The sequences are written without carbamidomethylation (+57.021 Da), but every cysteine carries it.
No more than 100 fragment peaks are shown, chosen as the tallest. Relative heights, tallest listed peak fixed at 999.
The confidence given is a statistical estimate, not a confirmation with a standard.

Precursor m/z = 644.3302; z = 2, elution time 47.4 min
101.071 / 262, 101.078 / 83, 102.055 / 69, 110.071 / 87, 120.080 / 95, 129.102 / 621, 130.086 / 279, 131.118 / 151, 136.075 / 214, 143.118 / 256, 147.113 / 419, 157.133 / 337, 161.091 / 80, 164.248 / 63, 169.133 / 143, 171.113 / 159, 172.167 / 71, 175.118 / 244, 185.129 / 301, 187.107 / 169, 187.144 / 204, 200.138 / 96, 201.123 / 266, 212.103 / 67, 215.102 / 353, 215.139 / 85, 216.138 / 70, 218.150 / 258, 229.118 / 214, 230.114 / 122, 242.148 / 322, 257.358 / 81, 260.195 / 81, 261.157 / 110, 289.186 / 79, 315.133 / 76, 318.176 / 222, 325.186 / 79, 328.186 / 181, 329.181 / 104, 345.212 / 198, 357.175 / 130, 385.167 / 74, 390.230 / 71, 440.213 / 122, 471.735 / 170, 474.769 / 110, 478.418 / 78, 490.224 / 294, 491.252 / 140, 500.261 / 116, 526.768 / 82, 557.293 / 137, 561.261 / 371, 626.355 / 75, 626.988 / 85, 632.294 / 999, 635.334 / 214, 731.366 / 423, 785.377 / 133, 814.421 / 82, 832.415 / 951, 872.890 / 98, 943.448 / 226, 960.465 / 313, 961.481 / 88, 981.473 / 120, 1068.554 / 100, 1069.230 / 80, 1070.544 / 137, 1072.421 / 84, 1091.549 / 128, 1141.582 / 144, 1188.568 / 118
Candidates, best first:
1. VDLQTVAAGDGNK - 99%
Molecular formula: C53H90N16O21 | Calculated monoisotopic mass: 1286.6466 Da | Precursor mass error: -0.6 ppm | Bonds covered: 10 of 12 | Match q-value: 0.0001 | Protein: Ricin B lectin domain-containing protein (AXG93_4079s1000, A0A176VUP4) | Protein positions: 198-210 | Species: Marchantia polymorpha | Order not fixed by the main ion series: V1-D2, G9-D10
Matched peaks: [(101.071, "imm(Q)"), (129.102, "y1-H2O"), (130.086, "y1-NH3"), (143.118, "int(VA-CO)"), (147.113, "y1"), (171.113, "int(VA)"), (187.107, "a2"), (201.123, "int(TV)"), (212.103, "int(QT-H2O)"), (215.102, "b2"), (229.118, "int(DL)"), (230.114, "int(QT)"), (242.148, "int(LQ)"), (261.157, "y2"), (318.176, "y3"), (328.186, "b3"), (329.181, "int(QTV)"), (357.175, "int(DLQ)"), (471.735, "y10-H2O(2+)"), (490.224, "y5"), (557.293, "b5"), (561.261, "y6"), (632.294, "y7"), (731.366, "y8"), (832.415, "y9"), (943.448, "y10-NH3"), (960.465, "y10")]

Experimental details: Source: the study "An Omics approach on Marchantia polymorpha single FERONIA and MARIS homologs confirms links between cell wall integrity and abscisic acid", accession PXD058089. Organism(s): Marchantia polymorpha. Sample conditions: run type: fraction series; material: thallus with rhizoids; pooled conditions: Tak-1, Tak-2, Mpfer-1, Mpmri-1; extract: strong cation exchange fractionation; fraction: SCX fraction 7. Proteolysis: trypsin. Which instrument and fragmentation? Q Exactive Plus and HCD.